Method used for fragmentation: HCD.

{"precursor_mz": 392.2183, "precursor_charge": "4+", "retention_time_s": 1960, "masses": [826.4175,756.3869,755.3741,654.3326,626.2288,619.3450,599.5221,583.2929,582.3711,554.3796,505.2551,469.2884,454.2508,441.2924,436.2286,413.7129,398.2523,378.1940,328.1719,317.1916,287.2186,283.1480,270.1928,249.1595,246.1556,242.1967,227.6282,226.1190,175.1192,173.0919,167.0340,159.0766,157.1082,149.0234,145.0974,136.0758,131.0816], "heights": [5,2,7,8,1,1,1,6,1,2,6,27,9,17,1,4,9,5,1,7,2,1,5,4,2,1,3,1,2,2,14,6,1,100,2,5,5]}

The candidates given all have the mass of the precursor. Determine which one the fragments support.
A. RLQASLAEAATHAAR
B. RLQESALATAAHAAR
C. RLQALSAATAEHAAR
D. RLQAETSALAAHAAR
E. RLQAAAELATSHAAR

Selected: C, RLQALSAATAEHAAR.

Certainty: very strong
Peaks accounted for: 175.1192 y1 | 246.1556 y2 | 317.1916 y3 | 454.2508 y4 | 227.6282 y4(2+) | 583.2929 y5 | 654.3326 y6 | 755.3741 y7 | 378.1940 y7(2+) | 826.4175 y8 | 413.7129 y8(2+) | 270.1928 b2 | 398.2523 b3 | 469.2884 b4 | 582.3711 b5 | 157.1082 y1-18 | 283.1480 y5-18(2+) | 242.1967 a2 | 441.2924 a4 | 554.3796 a5